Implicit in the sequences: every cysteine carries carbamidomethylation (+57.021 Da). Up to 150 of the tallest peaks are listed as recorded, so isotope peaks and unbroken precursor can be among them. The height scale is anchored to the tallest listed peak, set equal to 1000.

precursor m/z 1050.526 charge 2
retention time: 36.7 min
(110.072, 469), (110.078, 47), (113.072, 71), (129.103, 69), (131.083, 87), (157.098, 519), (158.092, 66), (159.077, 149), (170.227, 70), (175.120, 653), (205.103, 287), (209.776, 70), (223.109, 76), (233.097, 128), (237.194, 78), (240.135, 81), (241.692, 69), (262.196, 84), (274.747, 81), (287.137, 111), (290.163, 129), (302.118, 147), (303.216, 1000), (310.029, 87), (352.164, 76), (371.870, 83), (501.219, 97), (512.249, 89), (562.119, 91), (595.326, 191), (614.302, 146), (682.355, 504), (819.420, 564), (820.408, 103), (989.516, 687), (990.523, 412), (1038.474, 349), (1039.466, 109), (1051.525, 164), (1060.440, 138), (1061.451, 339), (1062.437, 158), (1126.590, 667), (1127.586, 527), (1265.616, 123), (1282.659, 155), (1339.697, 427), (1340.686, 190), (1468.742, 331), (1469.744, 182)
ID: TMSAQIEGGVHGLHSYEKR
ID confidence: secure
Alternative assignments: nothing close
Molecular formula: C89H142N28O29S
Bonds covered: 11 of 18
Protein match: Inosine-5'-monophosphate dehydrogenase 1 (IMPDH1, P20839)
Residues: 494-512
Taxon: Homo sapiens
Order not shown by the fragments: T1-M2, S3-I6, G9-V10, G12-L13, Y16-E17
Assigned peaks:
imm. H 110.072
internal-GV-CO 129.103
internal-SA-CO 131.083
internal-GV 157.098
y1-NH3 158.092
internal-SA 159.077
y1 175.120
a2 205.103
b2 233.097
internal-SAQ 287.137
b3-H2O 302.118
y2 303.216
b5-H2O 501.219
y4 595.326
b6-H2O 614.302
y5 682.355
y6 819.420
y8 989.516
y8 isotope 990.523
y9 1126.590
y9 isotope 1127.586
y11 1282.659
y12 1339.697
y13 1468.742
y13 isotope 1469.744

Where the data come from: The sample was taken from Homo sapiens. Proteins were digested with trypsin. Fragment ions were generated by HCD.